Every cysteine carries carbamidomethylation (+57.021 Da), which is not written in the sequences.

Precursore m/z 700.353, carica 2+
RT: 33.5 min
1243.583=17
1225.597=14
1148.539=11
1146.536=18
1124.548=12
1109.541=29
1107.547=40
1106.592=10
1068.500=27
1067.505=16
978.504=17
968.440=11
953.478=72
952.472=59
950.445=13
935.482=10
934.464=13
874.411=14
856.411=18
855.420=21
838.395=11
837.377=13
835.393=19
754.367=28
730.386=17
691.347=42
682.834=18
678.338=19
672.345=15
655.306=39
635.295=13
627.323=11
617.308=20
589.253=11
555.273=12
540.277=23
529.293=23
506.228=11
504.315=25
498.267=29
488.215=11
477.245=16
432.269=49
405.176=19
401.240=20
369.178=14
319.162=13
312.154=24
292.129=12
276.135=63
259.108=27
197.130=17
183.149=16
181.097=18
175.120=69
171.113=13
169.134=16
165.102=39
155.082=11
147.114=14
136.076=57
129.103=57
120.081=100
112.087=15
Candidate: FQETFLSDTRR
Assignment confidence: near certain, 98%
Monoisotopic mass: 1398.6892 Da
Cleavages seen: 5 of 10
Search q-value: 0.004
From protein: Serpin B6 (serpinb1l3, Q7T309)
Organism: Danio rerio
Measured neutral mass: 1398.691 Da
Order taken from the database: F1-Q2, F5-D8, T9-R10
Annotated peaks: [(175.120, "y1"), (432.269, "y3"), (498.267, "y8^2"), (276.135, "b2"), (405.176, "b3"), (506.228, "b4"), (968.440, "b8"), (1225.597, "b10"), (529.293, "y4-H2O"), (617.308, "y5-NH3"), (730.386, "y6-NH3"), (978.504, "y8-NH3"), (1107.547, "y9-NH3"), (259.108, "b2-NH3"), (488.215, "b4-H2O"), (635.295, "b5-H2O"), (835.393, "b7-H2O"), (691.347, "p-H2O^2"), (112.087, "Imm-R-NH3"), (120.081, "Imm-F")]
Likely co-fragmented peptide: GSKPSGTYGPVDPTVDTTYR (3+, m/z 700.01): y4 540.277, y5 655.306, y7 855.420, y8 952.472, y9 1067.505

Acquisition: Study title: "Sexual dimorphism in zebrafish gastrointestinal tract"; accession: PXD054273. Organism: Danio rerio. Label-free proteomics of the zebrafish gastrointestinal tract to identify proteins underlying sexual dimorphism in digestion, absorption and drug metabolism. Conditions of this sample: material: gastrointestinal tract. The proteins underwent trypsin digestion. Instrument used: Q Exactive HF. Fragmentation used: HCD.